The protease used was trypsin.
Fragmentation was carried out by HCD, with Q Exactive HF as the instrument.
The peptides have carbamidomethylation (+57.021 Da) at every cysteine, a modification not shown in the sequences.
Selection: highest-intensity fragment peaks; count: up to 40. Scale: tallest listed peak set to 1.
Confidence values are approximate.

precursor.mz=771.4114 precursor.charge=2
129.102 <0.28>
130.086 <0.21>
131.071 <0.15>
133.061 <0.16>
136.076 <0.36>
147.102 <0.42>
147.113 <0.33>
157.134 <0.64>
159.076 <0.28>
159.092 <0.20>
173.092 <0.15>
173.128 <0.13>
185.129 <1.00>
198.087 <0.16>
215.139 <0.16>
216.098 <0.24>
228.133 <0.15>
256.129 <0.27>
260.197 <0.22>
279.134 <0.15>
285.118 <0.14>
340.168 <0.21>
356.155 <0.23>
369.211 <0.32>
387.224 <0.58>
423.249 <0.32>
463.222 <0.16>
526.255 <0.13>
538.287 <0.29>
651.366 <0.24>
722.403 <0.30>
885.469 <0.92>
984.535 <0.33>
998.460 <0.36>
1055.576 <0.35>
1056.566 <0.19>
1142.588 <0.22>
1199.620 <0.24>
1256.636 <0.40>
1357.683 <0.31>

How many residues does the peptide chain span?
It has 15 residues.

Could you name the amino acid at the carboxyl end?
Lysine, written K.

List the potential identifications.
LATGGSAVYAIDYLK 99%

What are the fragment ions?
b2 = 185.129, y7 = 885.469, a2 = 157.134, y12 = 1256.636, imm. Y = 136.076, y9 = 1055.576, y1 = 147.113, y8 = 984.535, y13 = 1357.683, y6 = 722.403, y4 = 538.287, int(TG) = 159.076, y1-H2O = 129.102, y11 = 1199.620, y5 = 651.366, int(TGG) = 216.098, y10 = 1142.588, y2 = 260.197, y1-NH3 = 130.086, int(TGG-H2O) = 198.087, int(AT) = 173.092

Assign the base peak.
Ion: b2. m/z: 185.129. Corresponds to the first 2 residues (LA), charge 1+.

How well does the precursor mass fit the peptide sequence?
That is an error of -3.5 ppm, since the calculated m/z is 771.4141.

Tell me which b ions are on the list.
b2.

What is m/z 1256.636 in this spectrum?
The ion observed at m/z 1256.636 is y12. It represents the last 12 residues (GGSAVYAIDYLK), charge 1+.